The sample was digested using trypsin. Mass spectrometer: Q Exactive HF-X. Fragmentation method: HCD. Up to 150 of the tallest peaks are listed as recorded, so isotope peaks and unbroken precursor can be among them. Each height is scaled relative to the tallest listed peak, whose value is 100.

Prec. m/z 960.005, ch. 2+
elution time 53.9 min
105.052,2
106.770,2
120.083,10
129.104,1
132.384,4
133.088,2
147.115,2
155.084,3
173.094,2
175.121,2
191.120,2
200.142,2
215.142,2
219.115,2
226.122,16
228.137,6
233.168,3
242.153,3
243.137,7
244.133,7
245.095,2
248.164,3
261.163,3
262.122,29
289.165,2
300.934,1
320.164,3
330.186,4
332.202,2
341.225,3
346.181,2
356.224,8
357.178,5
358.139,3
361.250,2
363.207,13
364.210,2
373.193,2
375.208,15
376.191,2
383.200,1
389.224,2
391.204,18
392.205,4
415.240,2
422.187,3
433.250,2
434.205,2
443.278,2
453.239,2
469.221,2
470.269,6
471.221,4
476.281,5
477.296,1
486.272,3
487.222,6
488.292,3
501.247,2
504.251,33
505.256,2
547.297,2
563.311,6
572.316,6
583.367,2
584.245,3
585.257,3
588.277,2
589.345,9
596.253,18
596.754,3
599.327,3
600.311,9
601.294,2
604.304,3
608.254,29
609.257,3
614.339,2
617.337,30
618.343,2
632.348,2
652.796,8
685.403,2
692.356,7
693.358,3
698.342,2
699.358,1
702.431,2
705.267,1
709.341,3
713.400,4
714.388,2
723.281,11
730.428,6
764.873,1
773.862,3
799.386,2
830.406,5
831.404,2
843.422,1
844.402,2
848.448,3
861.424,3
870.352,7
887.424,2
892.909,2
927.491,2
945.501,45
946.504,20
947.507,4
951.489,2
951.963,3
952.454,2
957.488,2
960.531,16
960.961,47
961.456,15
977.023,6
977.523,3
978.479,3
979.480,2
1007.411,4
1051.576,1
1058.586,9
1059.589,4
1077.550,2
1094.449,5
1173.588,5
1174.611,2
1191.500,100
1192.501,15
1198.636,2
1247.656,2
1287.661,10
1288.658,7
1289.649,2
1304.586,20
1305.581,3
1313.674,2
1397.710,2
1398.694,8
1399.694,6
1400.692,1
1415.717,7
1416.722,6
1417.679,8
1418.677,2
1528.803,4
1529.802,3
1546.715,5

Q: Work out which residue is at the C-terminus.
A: The residue is lysine (K).

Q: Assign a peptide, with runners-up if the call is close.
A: ATAFIQNDLPGVESDLTK (prob. 99%)

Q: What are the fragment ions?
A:
y1	147.115
y2	248.164
y3	361.250
y4	476.281
y5	563.311
y6	692.356
y8	848.448
y9	945.501
y10	1058.586
y12	1287.661
y13	1415.717
y14	1528.803
b2	173.094
b3	244.133
b4	391.204
b6	632.348
b8	861.424
y1-H2O	129.104
y9-H2O	927.491
y13-H2O	1397.710
y13-NH3	1398.694
y13-H2O^2	699.358
b2-H2O	155.084
b3-H2O	226.122
b4-H2O	373.193
b6-H2O	614.339
b8-NH3	844.402
b9-NH3	957.488
a4	363.207
precursor-NH3^2	951.489
internal TAF	320.164
internal AFI	332.202
internal QND	358.139
internal DLPG	383.200
internal FIQ	389.224
internal TAFI	433.250
internal PGVESD	585.257
imm. F	120.083
a4 iso1	364.210
b4 iso1	392.205
y6 iso1	693.358
y9 iso1	946.504
y9 iso2	947.507
y10 iso1	1059.589
y12 iso1	1288.658
y13-NH3 iso1	1399.694
y13-NH3 iso2	1400.692
y13 iso1	1416.722
y14 iso1	1529.802
Probably co-isolated: QTLEEAGLVFSGVSPDNR (2+, m/z 959.99): y1 175.121, y2 289.165, y4 501.247, b5 601.294, y8 831.404, y9 978.479, y10 1077.550, y12 1247.656